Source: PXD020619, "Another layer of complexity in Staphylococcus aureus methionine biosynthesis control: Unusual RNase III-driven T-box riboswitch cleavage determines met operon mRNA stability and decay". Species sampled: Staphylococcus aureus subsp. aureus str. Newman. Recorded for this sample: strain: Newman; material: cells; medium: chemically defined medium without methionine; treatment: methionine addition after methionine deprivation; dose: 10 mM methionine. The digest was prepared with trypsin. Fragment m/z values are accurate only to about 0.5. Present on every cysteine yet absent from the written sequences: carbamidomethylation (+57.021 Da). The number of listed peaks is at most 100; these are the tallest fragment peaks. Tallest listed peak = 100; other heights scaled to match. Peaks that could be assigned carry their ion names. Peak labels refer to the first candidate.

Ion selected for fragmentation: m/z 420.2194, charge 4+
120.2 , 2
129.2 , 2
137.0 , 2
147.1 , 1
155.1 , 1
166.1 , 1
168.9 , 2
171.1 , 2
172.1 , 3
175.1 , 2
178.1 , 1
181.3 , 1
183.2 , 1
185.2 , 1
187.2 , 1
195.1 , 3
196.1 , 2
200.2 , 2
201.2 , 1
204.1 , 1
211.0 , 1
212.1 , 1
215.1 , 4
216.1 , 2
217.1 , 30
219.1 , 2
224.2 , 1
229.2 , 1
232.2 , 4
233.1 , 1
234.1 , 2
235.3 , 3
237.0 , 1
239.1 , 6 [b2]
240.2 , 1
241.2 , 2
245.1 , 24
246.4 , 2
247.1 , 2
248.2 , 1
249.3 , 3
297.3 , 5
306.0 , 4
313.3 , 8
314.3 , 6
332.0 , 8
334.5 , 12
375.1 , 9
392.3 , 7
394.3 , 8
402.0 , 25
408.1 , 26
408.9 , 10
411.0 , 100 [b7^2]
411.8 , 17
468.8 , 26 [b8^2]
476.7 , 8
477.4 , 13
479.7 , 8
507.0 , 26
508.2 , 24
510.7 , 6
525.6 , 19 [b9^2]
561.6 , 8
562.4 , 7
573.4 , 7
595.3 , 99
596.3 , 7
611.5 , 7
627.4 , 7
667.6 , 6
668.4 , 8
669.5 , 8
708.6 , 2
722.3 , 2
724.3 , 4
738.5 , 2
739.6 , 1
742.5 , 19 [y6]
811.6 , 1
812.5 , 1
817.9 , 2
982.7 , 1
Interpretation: THTTK[+8.0142]EDDIPSFIR[+10.0083]
Posterior probability: 90%
Modifications: a heavy SILAC label on K5 and a heavy SILAC label on R14; Formula: C60[13C]12H114N14[15N]6O25; Theoretical neutral mass: 1676.8489 Da; Precursor mass error: -0.2 ppm; Share of listed intensity explained: 24%; Neutral mass: 1676.848 Da; Stretches of unproven order: T1-H2, T3-D7, P10-R14